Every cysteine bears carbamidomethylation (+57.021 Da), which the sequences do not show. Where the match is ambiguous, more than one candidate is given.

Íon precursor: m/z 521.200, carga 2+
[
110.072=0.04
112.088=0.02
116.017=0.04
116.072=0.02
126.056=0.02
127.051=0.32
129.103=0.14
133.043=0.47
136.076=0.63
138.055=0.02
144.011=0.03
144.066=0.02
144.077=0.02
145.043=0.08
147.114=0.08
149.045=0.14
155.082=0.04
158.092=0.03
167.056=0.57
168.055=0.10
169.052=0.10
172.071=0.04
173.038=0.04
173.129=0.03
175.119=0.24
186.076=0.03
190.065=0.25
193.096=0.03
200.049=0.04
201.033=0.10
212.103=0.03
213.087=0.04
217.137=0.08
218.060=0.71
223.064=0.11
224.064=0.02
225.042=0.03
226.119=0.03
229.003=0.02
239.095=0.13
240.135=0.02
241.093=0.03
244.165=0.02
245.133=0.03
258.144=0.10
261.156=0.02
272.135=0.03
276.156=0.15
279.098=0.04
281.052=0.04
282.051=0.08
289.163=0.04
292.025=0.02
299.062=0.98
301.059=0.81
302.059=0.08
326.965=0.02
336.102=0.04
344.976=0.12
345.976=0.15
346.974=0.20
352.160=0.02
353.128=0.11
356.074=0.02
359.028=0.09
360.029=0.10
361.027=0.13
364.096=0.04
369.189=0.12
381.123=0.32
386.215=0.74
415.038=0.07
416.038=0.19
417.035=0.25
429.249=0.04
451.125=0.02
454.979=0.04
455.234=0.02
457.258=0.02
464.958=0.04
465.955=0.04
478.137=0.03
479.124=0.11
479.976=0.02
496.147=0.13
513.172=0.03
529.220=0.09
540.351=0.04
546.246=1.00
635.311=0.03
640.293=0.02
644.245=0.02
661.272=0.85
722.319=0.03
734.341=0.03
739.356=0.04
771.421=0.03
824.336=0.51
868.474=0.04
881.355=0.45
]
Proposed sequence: CGYDCPNR
How sure: secure
Monoisotopic mass: 1040.3804 Da
Source protein: Histone-lysine N-methyltransferase SUV39H1 (SUV39H1, O43463)
Protein positions: 228-235
Organism: Homo sapiens
Assignments: y1 175.119; y2 289.163; y3 386.215; y4 546.246; y5 661.272; y6 824.336; y7 881.355; b2 218.060; b3 381.123; b4 496.147; y1-NH3 158.092; y2-NH3 272.135; y3-NH3 369.189; y4-NH3 529.220; y5-NH3 644.245; b2-H2O 200.049; b4-H2O 478.137; a1 133.043; a2 190.065; a3 353.128; int PN 212.103; int YD 279.098; imm. R-NH3 112.088; imm. Y 136.076

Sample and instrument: The origin of the sample is Homo sapiens. Recorded for this sample: strain: HEK293T; material: cells; method: Q Exactive, data-dependent MS/MS. Digest: trypsin. Frag. method: HCD.